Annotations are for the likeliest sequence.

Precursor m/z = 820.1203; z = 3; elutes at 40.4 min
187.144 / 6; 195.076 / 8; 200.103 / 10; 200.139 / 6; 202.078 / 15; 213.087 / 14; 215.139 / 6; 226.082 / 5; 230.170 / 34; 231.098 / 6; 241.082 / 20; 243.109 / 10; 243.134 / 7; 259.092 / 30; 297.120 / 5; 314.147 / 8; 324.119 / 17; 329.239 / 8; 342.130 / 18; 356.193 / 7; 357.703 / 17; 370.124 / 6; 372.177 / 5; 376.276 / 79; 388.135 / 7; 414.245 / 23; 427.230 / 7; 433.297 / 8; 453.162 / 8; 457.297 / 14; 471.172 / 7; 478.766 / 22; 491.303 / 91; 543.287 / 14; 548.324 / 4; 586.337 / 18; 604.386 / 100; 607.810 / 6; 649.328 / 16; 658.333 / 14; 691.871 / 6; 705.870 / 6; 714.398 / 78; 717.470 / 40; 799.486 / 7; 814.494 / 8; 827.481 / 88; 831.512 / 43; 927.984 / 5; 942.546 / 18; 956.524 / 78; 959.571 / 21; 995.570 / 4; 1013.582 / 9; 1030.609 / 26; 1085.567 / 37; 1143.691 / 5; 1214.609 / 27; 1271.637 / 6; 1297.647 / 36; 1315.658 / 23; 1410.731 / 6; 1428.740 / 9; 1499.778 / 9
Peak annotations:
376.276 → y1
491.303 → y2
604.386 → y3
717.470 → y4
831.512 → y5
959.571 → y6
1030.609 → y7
1143.691 → y8
329.239 → b1
457.297 → b2
586.337 → b3
714.398 → b4
827.481 → b5
956.524 → b6
1085.567 → b7
1214.609 → b8
1315.658 → b9
1428.740 → b10
1499.778 → b11
814.494 → y5-NH3
942.546 → y6-NH3
1013.582 → y7-NH3
1297.647 → b9-H2O
1410.731 → b10-H2O
799.486 → a5
187.144 → internal TL-CO
200.103 → internal AQ
213.087 → internal ET-H2O
215.139 → internal TL
231.098 → internal ET
241.082 → internal EE-H2O
243.109 → internal QN
243.134 → internal IE
259.092 → internal EE
314.147 → internal AQN
356.193 → internal QNL
370.124 → internal EEE-H2O
372.177 → internal IEE
388.135 → internal EEE
427.230 → internal LAQN
230.170 → tag ion
Peptide candidates:
1. [TMT6plex]-VQEQIEEETLAQNLIDK[TMT6plex]: high
PTMs: a TMT 6/10/11-plex tag on the N-terminus and a TMT 6/10/11-plex tag on K17
Molecular formula: C101[13C]8H182N24[15N]2O37
Calculated mass: 2457.3368 Da
Mass error: +0.9 ppm
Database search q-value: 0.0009
Cleavage: one end was not made by the enzyme

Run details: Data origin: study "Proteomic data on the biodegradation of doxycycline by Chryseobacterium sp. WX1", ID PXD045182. Sample source (organism): Chryseobacterium sp. P567. Sample details: strain: WX1; material: cells; time: 24 h; medium: doxycycline degradation medium. Enzyme used for proteolysis: trypsin. The fragmentation method was HCD, and the measurements were made on Orbitrap Exploris 480.